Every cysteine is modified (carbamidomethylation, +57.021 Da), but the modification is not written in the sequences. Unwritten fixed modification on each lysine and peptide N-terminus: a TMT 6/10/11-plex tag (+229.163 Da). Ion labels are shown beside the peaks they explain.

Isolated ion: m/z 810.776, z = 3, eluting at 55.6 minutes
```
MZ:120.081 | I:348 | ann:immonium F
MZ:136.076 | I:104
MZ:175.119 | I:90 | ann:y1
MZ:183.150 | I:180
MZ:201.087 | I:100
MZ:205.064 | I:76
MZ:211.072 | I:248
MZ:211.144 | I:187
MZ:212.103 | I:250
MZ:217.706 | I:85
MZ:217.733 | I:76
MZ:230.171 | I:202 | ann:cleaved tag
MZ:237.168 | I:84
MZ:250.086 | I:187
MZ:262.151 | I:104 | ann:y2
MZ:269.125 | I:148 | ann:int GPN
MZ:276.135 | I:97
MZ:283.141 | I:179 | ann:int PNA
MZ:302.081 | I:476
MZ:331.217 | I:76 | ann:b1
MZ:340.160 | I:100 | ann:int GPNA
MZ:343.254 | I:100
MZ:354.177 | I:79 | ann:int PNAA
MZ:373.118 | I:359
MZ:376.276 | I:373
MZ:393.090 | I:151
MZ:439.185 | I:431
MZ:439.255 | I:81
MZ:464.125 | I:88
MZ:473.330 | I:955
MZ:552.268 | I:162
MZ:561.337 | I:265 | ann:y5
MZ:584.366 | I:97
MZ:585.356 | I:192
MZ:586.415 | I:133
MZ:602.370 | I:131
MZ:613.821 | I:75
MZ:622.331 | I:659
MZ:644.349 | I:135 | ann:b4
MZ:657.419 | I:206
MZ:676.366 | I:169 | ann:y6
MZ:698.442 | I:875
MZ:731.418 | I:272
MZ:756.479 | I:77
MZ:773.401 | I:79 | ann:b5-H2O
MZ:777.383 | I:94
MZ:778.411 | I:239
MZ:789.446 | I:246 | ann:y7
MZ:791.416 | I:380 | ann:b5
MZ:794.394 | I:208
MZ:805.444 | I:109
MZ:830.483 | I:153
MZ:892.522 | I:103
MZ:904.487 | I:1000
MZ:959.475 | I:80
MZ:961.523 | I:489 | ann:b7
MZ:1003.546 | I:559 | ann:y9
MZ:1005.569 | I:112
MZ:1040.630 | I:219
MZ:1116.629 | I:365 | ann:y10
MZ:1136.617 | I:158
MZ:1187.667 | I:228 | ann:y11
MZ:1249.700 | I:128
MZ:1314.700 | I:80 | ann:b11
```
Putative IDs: {"TPESFLGPNAALVDLDSLVSR": 0.99}
PTMs: only the fixed ones
Monoisotopic mass: 2429.3005 Da
Share of listed intensity explained: 30%
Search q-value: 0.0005
Protein match: Epsin-1 (Epn1, O88339)
Position in protein: 469-489
Measured neutral mass: 2429.306 Da
Residues the ladder does not order: P2-S4, L6-G7, P8-A10, V13-D14, S17-V19

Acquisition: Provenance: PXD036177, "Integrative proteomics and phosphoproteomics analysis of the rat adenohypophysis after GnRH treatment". The sample was sourced from Rattus norvegicus. Sample details: material: adenohypophysis; multiplexed conditions: negative control and GnRH (gonadorelin) treated. Digestion of the proteins employed trypsin. MS instrument: Q Exactive HF | fragmentation: HCD.